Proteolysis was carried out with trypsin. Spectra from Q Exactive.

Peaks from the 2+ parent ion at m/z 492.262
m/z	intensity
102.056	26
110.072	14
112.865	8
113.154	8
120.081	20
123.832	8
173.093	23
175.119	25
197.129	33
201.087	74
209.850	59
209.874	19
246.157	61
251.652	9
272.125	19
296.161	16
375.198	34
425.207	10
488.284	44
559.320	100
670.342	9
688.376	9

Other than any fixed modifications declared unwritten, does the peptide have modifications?
Yes, report cyclisation to pyroglutamate on the N-terminus.

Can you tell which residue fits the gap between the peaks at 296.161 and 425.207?
Taking the difference yields 129.046, in agreement with glutamate (E), residue mass 129.043.

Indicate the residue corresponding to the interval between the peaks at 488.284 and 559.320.
The distance between the peaks is 71.036, which fits the residue mass of alanine (A), 71.037.

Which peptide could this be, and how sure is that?
(pyro)-QIAEALEAR
Assignment confidence: very strong
Other contenders: n/a

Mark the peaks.
559.320,y5
201.087,internal AE
246.157,y2
488.284,y4
375.198,y3
197.129,a2
102.056,Imm-E
175.119,y1
173.093,internal AE-28
272.125,internal AEA
296.161,b3
425.207,b4
688.376,y6
670.342,y6-18

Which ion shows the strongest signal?
Peak m/z 559.320 -> y5: the last 5 residues (ALEAR), charge 1+.

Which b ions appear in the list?
b3 and b4.